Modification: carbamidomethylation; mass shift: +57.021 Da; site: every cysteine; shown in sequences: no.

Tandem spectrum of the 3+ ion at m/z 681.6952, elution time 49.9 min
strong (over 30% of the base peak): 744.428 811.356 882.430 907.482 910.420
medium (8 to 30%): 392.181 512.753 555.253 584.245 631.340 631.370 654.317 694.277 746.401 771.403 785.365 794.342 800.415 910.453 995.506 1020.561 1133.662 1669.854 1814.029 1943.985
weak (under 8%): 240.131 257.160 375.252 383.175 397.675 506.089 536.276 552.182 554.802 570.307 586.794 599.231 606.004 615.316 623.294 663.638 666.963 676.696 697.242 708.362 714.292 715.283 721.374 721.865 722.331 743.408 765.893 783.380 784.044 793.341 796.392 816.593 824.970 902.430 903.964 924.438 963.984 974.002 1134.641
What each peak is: 257.160 -> y2-H2O | 397.675 -> b7-NH3^2+ | 631.340 -> y5 | 744.428 -> y6 | 793.341 -> b7-H2O | 794.342 -> b7-NH3 | 800.415 -> y13^2+ | 811.356 -> b7 | 882.430 -> a8 | 907.482 -> y7 | 910.420 -> b8 | 963.984 -> y16-NH3^2+ | 1020.561 -> y8 | 1133.662 -> y9 | 1669.854 -> b14 | 1943.985 -> y16
Suggested sequence: VESKDDHVIIYLQEVQK
Confidence: 99%
Formula: C91H147N23O30 | Calculated monoisotopic mass: 2042.0684 Da | Error: -2.3 ppm | Share of listed intensity explained: 56% | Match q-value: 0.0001 | Measured neutral mass: 2042.064 Da | Residues the ladder does not order: E2-K4, D5-H7, Q13-E14, V15-K17

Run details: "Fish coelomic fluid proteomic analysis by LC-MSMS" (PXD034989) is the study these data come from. Protease for the digest: trypsin. Acquisition was done on timsTOF Pro.